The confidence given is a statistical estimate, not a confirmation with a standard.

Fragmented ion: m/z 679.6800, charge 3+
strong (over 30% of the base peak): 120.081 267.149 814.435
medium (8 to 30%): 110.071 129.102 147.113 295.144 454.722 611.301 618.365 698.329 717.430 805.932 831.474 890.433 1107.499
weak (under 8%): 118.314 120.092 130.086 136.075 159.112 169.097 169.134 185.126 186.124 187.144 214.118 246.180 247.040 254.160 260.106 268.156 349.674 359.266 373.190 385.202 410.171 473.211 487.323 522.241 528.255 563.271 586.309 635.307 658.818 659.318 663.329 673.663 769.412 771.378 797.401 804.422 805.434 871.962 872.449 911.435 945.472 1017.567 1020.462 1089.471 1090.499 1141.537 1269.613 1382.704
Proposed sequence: FFDPRMPESVNVMQIVK - near certain, 99%
Precursor mass error: -2.0 ppm
Cleavages seen: 13 of 16
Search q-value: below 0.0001
Protein match: Regulatory-associated protein of mTOR (Rptor, Q8K4Q0)
Position in protein: 1238-1254
Precursor neutral mass: 2036.018 Da
Order not fixed by the main ion series: P4-R5, M6-E8
Interpreted peaks: 147.113 y1, 246.180 y2, 359.266 y3, 487.323 y4, 618.365 y5, 717.430 y6, 831.474 y7, 1017.567 y9, 814.435 y14++, 945.472 y16++, 295.144 b2, 410.171 b3, 663.329 b5, 1020.462 b8, 1107.499 b9, 129.102 y1-H2O, 130.086 y1-NH3, 805.434 y14-H2O++, 805.932 y14-NH3++, 1089.471 b9-H2O, 267.149 a2, 186.124 int. VN-CO, 214.118 int. VN, 254.160 int. PR, 260.106 int. MQ, 373.190 int. MQI, 385.202 int. PRM, 698.329 int. PRMPES, 120.081 immonium F

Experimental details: The study's record names Homo sapiens and Mus musculus. Experimental condition: strain: C57BL/6; material: cerebellum; genotype: wild type; extract: whole tissue lysate (8 M urea); method: Orbitrap Exploris 480. Proteins were subjected to digestion with trypsin. Fragmented using HCD.